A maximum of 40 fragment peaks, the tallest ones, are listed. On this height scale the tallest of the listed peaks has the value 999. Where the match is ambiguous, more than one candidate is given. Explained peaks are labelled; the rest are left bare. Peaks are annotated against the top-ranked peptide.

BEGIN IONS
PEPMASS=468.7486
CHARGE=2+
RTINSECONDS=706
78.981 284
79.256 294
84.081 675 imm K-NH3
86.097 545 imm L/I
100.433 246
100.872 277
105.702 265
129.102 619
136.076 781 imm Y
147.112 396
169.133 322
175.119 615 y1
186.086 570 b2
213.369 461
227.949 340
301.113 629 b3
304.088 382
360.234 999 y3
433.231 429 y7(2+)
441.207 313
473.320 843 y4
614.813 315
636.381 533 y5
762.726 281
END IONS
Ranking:
1. ANDYLGKR | near certain
Modified residues: none
Calculated monoisotopic mass: 935.4825 Da
Precursor error: +0.2 ppm
Explained intensity: 58%
Bond coverage: 6 of 7
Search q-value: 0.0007
Neutral mass: 935.483 Da

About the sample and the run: The sample derives from Maribacter sp. MAR_2009_72. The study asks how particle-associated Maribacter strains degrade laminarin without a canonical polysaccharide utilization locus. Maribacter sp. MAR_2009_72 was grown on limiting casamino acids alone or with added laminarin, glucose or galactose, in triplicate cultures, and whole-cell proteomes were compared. The sample: strain: MAR_2009_72 (DSM 29384); material: cells; medium: HaHa_100V with 0.3 g/L casamino acids; treatment: galactose; dose: 2 g/L; time: harvest at OD600 0.25. Peptides were generated by digestion with trypsin. Spectra were acquired by HCD fragmentation; the instrument was Q Exactive HF.